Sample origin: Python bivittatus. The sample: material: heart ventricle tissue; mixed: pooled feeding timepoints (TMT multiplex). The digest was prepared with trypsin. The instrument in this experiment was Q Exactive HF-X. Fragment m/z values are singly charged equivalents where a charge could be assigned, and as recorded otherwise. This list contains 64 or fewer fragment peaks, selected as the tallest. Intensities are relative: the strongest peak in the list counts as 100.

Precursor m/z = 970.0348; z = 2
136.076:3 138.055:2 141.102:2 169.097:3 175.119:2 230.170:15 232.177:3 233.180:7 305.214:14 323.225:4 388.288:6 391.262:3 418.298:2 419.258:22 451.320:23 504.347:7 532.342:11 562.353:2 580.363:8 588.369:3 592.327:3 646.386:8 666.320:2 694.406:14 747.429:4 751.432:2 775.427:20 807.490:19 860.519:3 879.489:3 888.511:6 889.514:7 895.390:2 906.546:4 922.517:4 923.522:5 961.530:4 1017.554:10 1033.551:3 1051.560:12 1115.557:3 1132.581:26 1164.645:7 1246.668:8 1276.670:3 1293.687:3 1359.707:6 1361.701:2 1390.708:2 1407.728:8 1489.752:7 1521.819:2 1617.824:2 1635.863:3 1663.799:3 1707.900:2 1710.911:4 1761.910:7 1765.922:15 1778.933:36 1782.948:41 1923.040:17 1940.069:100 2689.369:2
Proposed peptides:
1. [+304.2071]-NINEIEDLNQ[+0.9840]K[+304.2071] 99%
PTMs: a TMTpro tag on the N-terminus, deamidation on Q10 and a TMTpro tag on K11
Molecular formula: C71[13C]14H141N17[15N]4O29
Theoretical neutral mass: 1938.0555 Da
Error: -0.2 ppm
Backbone bonds with an ion: 10 of 10
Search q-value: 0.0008
From protein: Troponin I, cardiac muscle (TNNI3, A0A9F2WJI2)
Species: Python bivittatus
Observed mass: 1938.055 Da
Residues the ladder does not order: none
Peak annotations:
451.320	y1
580.363	y2
694.406	y3
807.490	y4
922.517	y5
1051.560	y6
1164.645	y7
1293.687	y8
1407.728	y9
419.258	b1
532.342	b2
646.386	b3
775.427	b4
888.511	b5
1017.554	b6
1132.581	b7
1359.707	b9
562.353	y2-18
1033.551	y6-18
1276.670	y8-17
1390.708	y9-17
1115.557	b7-17
391.262	a1
504.347	a2
747.429	a4
860.519	a5
961.530	p-17^2
305.214	tag ion
923.522	y5+i